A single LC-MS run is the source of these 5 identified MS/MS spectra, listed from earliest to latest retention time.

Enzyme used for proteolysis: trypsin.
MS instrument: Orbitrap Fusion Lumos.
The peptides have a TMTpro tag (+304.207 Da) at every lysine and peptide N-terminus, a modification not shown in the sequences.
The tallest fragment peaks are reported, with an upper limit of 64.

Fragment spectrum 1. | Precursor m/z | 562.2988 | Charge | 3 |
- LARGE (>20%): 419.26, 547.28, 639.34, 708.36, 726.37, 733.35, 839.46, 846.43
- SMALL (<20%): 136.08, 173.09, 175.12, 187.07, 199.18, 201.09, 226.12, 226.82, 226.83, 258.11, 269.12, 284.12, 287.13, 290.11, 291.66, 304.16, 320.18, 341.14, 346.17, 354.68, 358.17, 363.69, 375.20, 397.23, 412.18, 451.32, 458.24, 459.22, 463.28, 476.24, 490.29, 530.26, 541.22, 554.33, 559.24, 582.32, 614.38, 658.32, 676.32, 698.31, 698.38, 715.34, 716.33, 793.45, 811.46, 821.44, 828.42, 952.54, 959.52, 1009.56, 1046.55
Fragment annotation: 733.35 = y7; 726.37 = b4; 708.36 = b4-H2O; 839.46 = b5; 419.26 = b1; 547.28 = y5; 846.43 = y8; 639.34 = b3; 676.32 = y6; 698.38 = a4; 811.46 = a5; 476.24 = y4; 175.12 = y1; 582.32 = b2; 821.44 = b5-H2O; 136.08 = imm. Y; 375.20 = y3; 715.34 = y7-H2O; 358.17 = y3-NH3; 187.07 = int. GE; 258.11 = int. GEA; 287.13 = y2-NH3; 554.33 = a2; 201.09 = int. EA; 304.16 = y2; 959.52 = y9; 173.09 = int. AT; 459.22 = y4-NH3; 828.42 = y8-H2O; 658.32 = y6-H2O; 530.26 = y5-NH3; 1046.55 = y10; 458.24 = y4-H2O; 952.54 = b6; 1009.56 = b7
Leading candidate: NYGSLIGEATAER - 99%
Mods: only the fixed ones; Molecular formula: C66[13C]7H118N18[15N]2O25; Precursor mass error: -0.4 ppm; Intensity explained: 87%

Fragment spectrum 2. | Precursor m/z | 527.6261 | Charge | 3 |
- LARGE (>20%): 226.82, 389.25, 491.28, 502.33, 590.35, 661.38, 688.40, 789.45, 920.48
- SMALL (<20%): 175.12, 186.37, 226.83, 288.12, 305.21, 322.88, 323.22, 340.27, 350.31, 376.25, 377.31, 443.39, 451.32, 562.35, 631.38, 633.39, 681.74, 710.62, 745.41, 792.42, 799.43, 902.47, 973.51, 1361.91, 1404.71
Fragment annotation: 661.38 = b4; 491.28 = b2; 590.35 = b3; 688.40 = y6; 789.45 = y7; 502.33 = y4; 920.48 = y8; 389.25 = y3; 175.12 = y1; 631.38 = y5; 562.35 = a3; 902.47 = y8-H2O; 376.25 = b1; 633.39 = a4; 973.51 = y9-H2O; 792.42 = b5; 305.21 = tag ion; 288.12 = int. TGE
Leading candidate: ADVAMTGEITLR - 99%
Mods: only the fixed ones; Molecular formula: C61[13C]7H118N16[15N]2O22S; Precursor mass error: +0.0 ppm; Intensity explained: 77%

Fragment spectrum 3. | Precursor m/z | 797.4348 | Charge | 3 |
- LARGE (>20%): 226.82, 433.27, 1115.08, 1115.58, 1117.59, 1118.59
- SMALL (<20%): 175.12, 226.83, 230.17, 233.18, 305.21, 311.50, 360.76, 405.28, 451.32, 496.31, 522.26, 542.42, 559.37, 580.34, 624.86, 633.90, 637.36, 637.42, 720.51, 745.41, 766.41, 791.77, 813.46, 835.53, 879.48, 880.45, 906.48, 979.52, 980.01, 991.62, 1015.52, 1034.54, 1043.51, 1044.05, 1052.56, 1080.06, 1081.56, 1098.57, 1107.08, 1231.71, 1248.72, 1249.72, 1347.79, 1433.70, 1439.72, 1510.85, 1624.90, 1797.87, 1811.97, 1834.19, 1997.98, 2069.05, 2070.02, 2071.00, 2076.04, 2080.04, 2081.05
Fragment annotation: 433.27 = b1; 880.45 = b5; 1249.72 = y8+i; 1043.51 = b6; 1248.72 = y8; 360.76 = y3²⁺; 496.31 = y6²⁺; 580.34 = b2; 175.12 = y1; 766.41 = b4; 791.77 = prec-NH3³⁺; 1347.79 = y9; 720.51 = y3; 991.62 = y6; 637.36 = b3; 305.21 = tag ion; 1231.71 = y8-NH3; 979.52 = y14²⁺; 1510.85 = y10; 1624.90 = y11; 835.53 = y4; 1015.52 = a6; 405.28 = a1; 624.86 = y8²⁺
Leading candidate: QFGENYVQEGVDKIR - 99%
Mods: only the fixed ones; Molecular formula: C94[13C]14H170N24[15N]4O32; Precursor mass error: -2.6 ppm; Intensity explained: 31%

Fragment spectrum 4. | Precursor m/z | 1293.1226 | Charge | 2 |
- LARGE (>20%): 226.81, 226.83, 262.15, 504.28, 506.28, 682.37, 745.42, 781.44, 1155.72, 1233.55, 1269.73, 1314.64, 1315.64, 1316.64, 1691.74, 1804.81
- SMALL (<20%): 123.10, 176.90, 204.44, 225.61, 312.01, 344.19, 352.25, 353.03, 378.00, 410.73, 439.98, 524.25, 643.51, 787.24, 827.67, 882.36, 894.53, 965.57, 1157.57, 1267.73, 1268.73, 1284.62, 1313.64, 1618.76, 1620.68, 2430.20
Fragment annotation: 1233.55 = y11; 262.15 = y2; 781.44 = b4; 682.37 = b3; 1804.81 = y17; 1691.74 = y16; 894.53 = b5; 1284.62 = prec-NH3²⁺; 1620.68 = y15; 524.25 = y4; 882.36 = y8; 965.57 = b6
Leading candidate: TFEVLATNGDTHLGGEDFDSR - 90%
Mods: only the fixed ones; Molecular formula: C105[13C]7H170N28[15N]2O40; Precursor mass error: -2.3 ppm; Intensity explained: 31%

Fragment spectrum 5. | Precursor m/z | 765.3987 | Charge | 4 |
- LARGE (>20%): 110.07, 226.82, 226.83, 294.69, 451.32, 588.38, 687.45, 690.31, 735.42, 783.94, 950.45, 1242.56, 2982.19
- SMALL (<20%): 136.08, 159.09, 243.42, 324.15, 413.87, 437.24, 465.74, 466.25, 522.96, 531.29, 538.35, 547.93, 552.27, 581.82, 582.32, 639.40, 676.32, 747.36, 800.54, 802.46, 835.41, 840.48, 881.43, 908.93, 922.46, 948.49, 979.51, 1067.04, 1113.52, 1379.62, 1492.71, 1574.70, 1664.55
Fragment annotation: 783.94 = y11²⁺; 1242.56 = b7; 588.38 = y2; 690.31 = b8²⁺; 451.32 = y1; 110.07 = imm. H; 294.69 = y2²⁺; 950.45 = b5; 735.42 = y10²⁺; 687.45 = y3; 159.09 = imm. W; 1113.52 = b6; 747.36 = b4-NH3; 800.54 = y4; 136.08 = imm. Y; 552.27 = int. PPEID; 1492.71 = b9; 324.15 = int. PPE; 1379.62 = b8; 437.24 = int. LPPE; 922.46 = a5; 840.48 = y12²⁺; 522.96 = y11³⁺
Leading candidate: NDTEWYEHLPPEIDSQLVHK - 99%
Mods: only the fixed ones; Molecular formula: C126[13C]14H210N30[15N]4O42; Precursor mass error: -1.2 ppm; Intensity explained: 61%